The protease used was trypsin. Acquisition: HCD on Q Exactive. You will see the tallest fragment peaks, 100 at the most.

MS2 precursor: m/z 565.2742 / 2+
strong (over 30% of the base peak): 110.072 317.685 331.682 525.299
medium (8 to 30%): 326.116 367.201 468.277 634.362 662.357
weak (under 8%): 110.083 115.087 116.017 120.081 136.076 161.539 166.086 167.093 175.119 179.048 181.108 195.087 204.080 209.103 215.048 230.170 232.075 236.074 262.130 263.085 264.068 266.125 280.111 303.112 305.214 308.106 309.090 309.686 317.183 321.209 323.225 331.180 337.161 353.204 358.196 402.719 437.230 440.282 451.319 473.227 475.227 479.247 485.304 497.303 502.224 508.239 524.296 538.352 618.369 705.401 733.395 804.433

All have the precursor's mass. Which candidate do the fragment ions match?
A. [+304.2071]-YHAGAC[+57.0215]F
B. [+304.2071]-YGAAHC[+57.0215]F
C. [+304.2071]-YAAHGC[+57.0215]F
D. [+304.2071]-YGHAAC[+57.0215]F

Select D ([+304.2071]-YGHAAC[+57.0215]F).

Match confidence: 98%
Identified fragments: 110.072 [Imm-H], 525.299 [b2], 367.201 [b4 2+], 468.277 [b1], 662.357 [b3], 634.362 [a3], 326.116 [y2], 308.106 [y2-H2O], 733.395 [b4], 120.081 [Imm-F], 440.282 [a1], 232.075 [int. AC[+57.0215]], 402.719 [b5 2+], 166.086 [y1], 167.093 [int. GH-CO], 305.214 [intact tag], 266.125 [int. GHA], 204.080 [int. AC[+57.0215]-CO], 209.103 [int. HA], 195.087 [int. GH], 136.076 [Imm-Y], 705.401 [a4], 497.303 [a2], 358.196 [b4-H2O 2+], 337.161 [int. GHAA], 181.108 [int. HA-CO], 804.433 [b5], 303.112 [int. AAC[+57.0215]]